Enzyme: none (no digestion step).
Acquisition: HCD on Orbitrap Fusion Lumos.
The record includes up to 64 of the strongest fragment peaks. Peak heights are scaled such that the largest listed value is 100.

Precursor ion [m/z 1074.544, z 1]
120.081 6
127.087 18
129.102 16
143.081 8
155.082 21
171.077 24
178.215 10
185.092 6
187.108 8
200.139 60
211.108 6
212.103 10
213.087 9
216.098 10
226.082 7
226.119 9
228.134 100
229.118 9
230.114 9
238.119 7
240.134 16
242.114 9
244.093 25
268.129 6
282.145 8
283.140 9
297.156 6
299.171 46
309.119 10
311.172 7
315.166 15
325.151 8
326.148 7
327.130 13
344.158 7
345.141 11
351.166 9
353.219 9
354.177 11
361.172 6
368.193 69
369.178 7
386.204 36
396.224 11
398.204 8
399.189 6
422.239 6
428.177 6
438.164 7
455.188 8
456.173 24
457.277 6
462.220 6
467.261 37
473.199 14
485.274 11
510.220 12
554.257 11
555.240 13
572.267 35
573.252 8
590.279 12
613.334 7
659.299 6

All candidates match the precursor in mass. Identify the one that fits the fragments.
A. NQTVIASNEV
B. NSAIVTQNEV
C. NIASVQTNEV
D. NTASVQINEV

C
b and y ions matched to peaks: 2 for A, 4 for B, 8 for C and 2 for D.

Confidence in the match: 0.99
Peak identities:
m/z 200.139: a2
m/z 228.134: b2
m/z 229.118: y2-H2O
m/z 297.156: SVQ-H2O internal
m/z 299.171: b3
m/z 315.166: SVQ internal
m/z 326.148: QTN-H2O internal
m/z 327.130: TNE-H2O internal
m/z 344.158: QTN internal
m/z 345.141: TNE internal
m/z 361.172: y3
m/z 386.204: b4
m/z 457.277: a5
m/z 462.220: y4
m/z 467.261: b5-H2O
m/z 473.199: QTNE internal
m/z 485.274: b5
m/z 572.267: y5-H2O
m/z 573.252: y5-NH3
m/z 590.279: y5
m/z 613.334: b6